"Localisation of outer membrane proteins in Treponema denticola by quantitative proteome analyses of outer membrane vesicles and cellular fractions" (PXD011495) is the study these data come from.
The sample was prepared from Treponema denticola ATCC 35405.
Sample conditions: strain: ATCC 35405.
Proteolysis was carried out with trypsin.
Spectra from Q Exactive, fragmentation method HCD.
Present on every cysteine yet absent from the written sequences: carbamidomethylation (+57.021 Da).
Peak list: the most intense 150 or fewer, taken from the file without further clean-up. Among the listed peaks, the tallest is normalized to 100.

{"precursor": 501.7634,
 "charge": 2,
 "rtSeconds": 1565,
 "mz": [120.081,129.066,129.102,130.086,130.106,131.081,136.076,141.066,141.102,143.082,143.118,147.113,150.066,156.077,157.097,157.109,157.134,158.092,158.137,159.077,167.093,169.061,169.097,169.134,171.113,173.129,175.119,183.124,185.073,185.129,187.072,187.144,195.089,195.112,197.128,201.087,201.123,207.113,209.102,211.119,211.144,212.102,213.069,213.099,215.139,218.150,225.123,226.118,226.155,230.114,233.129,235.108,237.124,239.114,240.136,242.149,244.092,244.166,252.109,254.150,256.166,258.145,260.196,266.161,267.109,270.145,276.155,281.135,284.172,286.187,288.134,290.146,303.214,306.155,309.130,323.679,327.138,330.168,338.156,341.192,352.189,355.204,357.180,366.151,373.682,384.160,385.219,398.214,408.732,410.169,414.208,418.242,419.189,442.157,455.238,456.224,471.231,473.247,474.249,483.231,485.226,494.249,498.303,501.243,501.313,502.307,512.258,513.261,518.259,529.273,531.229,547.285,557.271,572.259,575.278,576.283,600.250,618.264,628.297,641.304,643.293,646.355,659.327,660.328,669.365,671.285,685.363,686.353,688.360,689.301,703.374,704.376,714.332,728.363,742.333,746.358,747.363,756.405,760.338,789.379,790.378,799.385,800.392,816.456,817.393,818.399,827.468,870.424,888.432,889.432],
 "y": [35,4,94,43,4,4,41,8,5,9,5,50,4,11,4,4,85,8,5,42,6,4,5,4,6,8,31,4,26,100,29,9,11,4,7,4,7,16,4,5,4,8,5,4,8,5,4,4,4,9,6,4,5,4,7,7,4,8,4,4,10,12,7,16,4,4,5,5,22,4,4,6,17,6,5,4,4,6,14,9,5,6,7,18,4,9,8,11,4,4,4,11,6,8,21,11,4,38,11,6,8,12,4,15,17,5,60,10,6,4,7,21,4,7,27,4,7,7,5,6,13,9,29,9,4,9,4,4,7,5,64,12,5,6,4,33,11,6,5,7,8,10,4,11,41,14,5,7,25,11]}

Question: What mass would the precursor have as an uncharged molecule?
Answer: M = (m/z − 1.00728) × 2 = 1001.512 Da.

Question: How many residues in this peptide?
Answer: Number of residues: 9.

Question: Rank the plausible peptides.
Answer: DALGVEDRK (98%)

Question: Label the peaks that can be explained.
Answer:
129.102  y1-H2O
703.374  y6
147.113  y1
130.086  y1-NH3
159.077  a2
187.072  b2
547.285  y4
303.214  y2
704.376  y6 M+1
816.456  y7
418.242  y3
646.355  y5
357.180  b4
352.189  y6(2+)
686.353  y6-NH3
286.187  y2-NH3
408.732  y7(2+)
529.273  y4-H2O
130.106  y1-H2O M+1
169.061  b2-H2O
685.363  y6-H2O
323.679  y5(2+)
Further peaks fit a co-eluting peptide: IAASFGGGGHK/2 at m/z 501.26, with b2 185.129, b3 256.166, y2 284.172, y3 341.192, y4 398.214, y5 455.238, y6 512.258, y7 659.327, y8 746.358, y9 817.393, y10 888.432